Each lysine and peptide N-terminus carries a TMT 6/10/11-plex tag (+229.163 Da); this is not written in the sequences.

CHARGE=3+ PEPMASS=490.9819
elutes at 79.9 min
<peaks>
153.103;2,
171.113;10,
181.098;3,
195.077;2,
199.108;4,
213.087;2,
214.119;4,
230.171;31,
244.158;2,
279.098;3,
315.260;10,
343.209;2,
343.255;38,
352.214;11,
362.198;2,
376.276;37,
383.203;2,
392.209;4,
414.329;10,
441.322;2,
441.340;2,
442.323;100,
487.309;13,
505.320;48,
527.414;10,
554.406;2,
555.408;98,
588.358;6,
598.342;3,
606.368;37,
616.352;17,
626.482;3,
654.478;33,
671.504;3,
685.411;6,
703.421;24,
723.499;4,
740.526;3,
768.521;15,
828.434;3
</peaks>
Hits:
#1 LVIVNPTEK 99%
Modifications: only the fixed ones | Calculated mass: 1469.9223 Da | Mass error: +1.1 ppm | Bond coverage: 8 of 8 | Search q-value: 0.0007 | Protein match: Stretchin-Mlck, isoform U (Strn-Mlck, A0A0B4KG35) | Position in protein: 5943-5951 | Observed mass: 1469.924 Da
Fragment matches:
376.28 → y1+
505.32 → y2+
606.37 → y3+
703.42 → y4+
352.21 → y4++
343.26 → b1+
442.32 → b2+
555.41 → b3+
654.48 → b4+
768.52 → b5+
487.31 → y2-H2O+
244.16 → y2-H2O++
588.36 → y3-H2O+
685.41 → y4-H2O+
343.21 → y4-H2O++
315.26 → a1+
414.33 → a2+
527.41 → a3+
626.48 → a4+
740.53 → a5+
171.11 → PT-CO internal
181.10 → PT-H2O internal
199.11 → PT internal
214.12 → VN internal
230.17 → intact tag

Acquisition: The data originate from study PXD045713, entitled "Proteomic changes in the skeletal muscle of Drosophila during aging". The specimen is from Drosophila melanogaster. Experimental condition: run type: fraction series; strain: w1118; material: thorax (skeletal muscle), male; mixed conditions: age 1 week and 8 weeks; fraction: 8. Proteins were cut into peptides with trypsin. Spectra were recorded on Orbitrap Fusion using HCD fragmentation.